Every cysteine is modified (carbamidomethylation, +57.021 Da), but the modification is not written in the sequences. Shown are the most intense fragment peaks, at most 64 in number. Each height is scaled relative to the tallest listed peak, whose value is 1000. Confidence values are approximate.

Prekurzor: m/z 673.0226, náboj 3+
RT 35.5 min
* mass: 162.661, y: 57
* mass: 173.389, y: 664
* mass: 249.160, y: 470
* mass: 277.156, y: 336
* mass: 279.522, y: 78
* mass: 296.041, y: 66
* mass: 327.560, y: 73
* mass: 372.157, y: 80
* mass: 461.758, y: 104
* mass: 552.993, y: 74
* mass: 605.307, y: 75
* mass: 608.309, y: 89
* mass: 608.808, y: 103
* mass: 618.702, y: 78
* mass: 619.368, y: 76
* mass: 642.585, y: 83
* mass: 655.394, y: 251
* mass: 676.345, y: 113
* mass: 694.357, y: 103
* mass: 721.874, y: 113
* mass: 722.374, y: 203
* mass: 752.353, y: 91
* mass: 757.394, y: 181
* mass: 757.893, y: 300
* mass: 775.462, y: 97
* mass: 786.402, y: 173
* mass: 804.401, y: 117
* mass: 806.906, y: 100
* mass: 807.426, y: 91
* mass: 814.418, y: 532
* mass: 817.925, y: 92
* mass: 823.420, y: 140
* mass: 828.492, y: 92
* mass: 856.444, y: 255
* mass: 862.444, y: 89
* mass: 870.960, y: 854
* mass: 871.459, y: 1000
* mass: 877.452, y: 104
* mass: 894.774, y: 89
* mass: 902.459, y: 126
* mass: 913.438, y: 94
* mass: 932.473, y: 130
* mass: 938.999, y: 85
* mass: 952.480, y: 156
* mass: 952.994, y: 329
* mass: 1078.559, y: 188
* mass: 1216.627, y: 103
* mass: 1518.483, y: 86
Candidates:
1) LYINAGGIHGSGLSVTSGWK, 0.90
Error: +1.5 ppm; Backbone bonds with an ion: 7 of 19; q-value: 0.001; Measured neutral mass: 2016.046 Da; Residues the ladder does not order: I3-N4, G6-I8, G10-S17, G18-K20
Peak labels: 1078.559 -> y11, 608.309 -> y12++, 721.874 -> y15++, 757.394 -> y16++, 870.960 -> y18++, 952.480 -> y19++, 277.156 -> b2, 814.418 -> b17++, 862.444 -> y18-NH3++, 249.160 -> a2, 608.808 -> y12++ M+1, 757.893 -> y16++ M+1, 871.459 -> y18++ M+1

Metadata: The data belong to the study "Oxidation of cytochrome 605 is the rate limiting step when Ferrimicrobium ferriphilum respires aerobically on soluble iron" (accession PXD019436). The sample was sourced from Ferrimicrobium acidiphilum DSM 19497. Sample details: run type: fraction series; strain: DSM 19497; material: cells; fraction: basic reverse phase fraction 03. The proteins underwent trypsin digestion. Note that the data were acquired on Orbitrap Fusion with HCD fragmentation.